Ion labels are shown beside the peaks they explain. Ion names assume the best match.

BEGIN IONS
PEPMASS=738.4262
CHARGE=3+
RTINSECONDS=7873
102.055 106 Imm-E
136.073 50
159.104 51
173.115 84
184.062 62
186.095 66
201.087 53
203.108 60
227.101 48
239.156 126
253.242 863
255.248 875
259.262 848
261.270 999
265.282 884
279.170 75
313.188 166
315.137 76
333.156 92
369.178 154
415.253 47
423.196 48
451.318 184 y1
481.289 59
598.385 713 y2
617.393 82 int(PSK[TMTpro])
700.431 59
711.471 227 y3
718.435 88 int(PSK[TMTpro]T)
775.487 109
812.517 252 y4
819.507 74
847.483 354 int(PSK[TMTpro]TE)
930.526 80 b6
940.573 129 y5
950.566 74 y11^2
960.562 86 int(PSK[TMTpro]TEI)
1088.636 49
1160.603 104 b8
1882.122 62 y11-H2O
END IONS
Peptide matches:
1) [Acetyl]-AAEPSK[TMTpro]TEIQTLFK[TMTpro], secure
Molecular formula: C88[13C]14H167N19[15N]4O30
Explained intensity: 29%
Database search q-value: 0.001
Source protein: ADP-ribosylation factor GTPase-activating protein 2 (Arfgap2, A0A8C2QFT1)
Species: Cricetulus griseus
Precursor neutral mass: 2212.257 Da
Order not fixed by the main ion series: A1-E3, P4-K6, T7-E8

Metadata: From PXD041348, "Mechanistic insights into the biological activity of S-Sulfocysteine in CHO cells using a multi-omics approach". organism=Cricetulus griseus. Conditions of this sample: run type: fraction series; strain: CHO-K1 GS; material: cells; extract: tryptic peptides, high pH reversed-phase fraction; fraction: fraction 3. Digestion was done with trypsin. The instrument in this experiment was timsTOF Pro.